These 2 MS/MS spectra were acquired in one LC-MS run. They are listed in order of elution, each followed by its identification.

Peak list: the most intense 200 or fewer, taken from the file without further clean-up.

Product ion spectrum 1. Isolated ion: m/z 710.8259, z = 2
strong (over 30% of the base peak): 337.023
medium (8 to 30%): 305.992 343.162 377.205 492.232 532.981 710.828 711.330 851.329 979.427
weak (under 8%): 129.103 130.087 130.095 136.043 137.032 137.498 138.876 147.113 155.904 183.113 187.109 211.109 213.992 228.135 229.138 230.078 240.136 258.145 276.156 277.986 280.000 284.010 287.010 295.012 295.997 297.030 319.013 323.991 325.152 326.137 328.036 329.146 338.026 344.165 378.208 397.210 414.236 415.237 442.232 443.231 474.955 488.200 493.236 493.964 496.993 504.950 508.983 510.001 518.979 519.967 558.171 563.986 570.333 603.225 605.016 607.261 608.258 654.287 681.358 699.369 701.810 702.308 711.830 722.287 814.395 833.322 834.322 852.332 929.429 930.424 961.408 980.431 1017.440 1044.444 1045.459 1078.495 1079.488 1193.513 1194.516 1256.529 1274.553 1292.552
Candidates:
1. INDVKEDDDTEK (almost certain)
Calculated monoisotopic mass: 1419.6365 Da
Observed mass: 1419.637 Da
Residues whose order the peaks leave open: none
Annotated peaks:
129.103	y1-H2O+
130.087	y1-NH3+
147.113	y1+
211.109	b2-NH3+
228.135	b2+
229.138	b2+ iso1
230.078	ND internal
258.145	y2-H2O+
276.156	y2+
325.152	b3-H2O+
326.137	b3-NH3+
329.146	NDV internal
343.162	b3+
344.165	b3+ iso1
377.205	y3+
378.208	y3+ iso1
414.236	a4+
415.237	a4+ iso1
442.232	b4+
443.231	b4+ iso1
488.200	KEDD internal
492.232	y4+
493.236	y4+ iso1
607.261	y5+
654.287	y11++
681.358	b6-H2O+
699.369	b6+
702.308	precursor-NH3++
710.828	precursor++
711.330	precursor++ iso1
711.830	precursor++ iso2
722.287	y6+
814.395	b7+
833.322	y7-H2O+
834.322	y7-H2O+ iso1
851.329	y7+
852.332	y7+ iso1
929.429	b8+
930.424	b8+ iso1
961.408	y8-H2O+
979.427	y8+
980.431	y8+ iso1
1044.444	b9+
1078.495	y9+
1193.513	y10+
1194.516	y10+ iso1
1256.529	b11-H2O+
1274.553	b11+

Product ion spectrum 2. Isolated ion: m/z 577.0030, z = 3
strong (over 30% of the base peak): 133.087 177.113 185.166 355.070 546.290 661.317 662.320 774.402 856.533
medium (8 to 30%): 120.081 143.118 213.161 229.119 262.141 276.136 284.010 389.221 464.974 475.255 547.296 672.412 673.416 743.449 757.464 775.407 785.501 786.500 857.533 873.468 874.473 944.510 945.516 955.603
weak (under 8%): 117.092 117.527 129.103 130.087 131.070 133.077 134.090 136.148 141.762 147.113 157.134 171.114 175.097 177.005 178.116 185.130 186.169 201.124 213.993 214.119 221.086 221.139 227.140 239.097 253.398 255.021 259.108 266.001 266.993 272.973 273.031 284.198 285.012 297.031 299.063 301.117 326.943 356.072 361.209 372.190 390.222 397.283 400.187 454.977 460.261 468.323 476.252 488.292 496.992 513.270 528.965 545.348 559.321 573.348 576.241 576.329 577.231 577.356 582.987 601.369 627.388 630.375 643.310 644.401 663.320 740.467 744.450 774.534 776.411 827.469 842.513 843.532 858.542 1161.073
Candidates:
1. VIFQLALAVLDANVDK (almost certain)
Calculated monoisotopic mass: 1727.9822 Da
Observed mass: 1727.987 Da
Residues whose order the peaks leave open: V1-I2, F3-Q4
Annotated peaks:
120.081	F immonium
129.103	y1-H2O+
130.087	y1-NH3+
143.118	AV-CO internal
147.113	y1+
157.134	LA-CO internal
171.114	AV internal
185.130	LA internal
185.166	a2+
186.169	a2+ iso1
201.124	LD-CO internal
213.161	b2+
214.119	NV internal
229.119	LD internal
262.141	y2+
276.136	FQ internal
284.198	LAV internal
301.117	DAN internal
361.209	y3+
389.221	IFQ internal
390.222	IFQ internal iso1
397.283	LAVL internal
400.187	DANV internal
460.261	FQLA internal
475.255	y4+
488.292	b4+
546.290	y5+
547.296	y5+ iso1
601.369	b5+
643.310	y6-H2O+
661.317	y6+
662.320	y6+ iso1
663.320	y6+ iso2
672.412	b6+
673.416	b6+ iso1
774.402	y7+
775.407	y7+ iso1
776.411	y7+ iso2
785.501	b7+
786.500	b7+ iso1
856.533	b8+
857.533	b8+ iso1
858.542	b8+ iso2
873.468	y8+
874.473	y8+ iso1
944.510	y9+
945.516	y9+ iso1
955.603	b9+

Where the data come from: Taxon: Homo sapiens. Protein cleavage by trypsin. Fragmentation = HCD.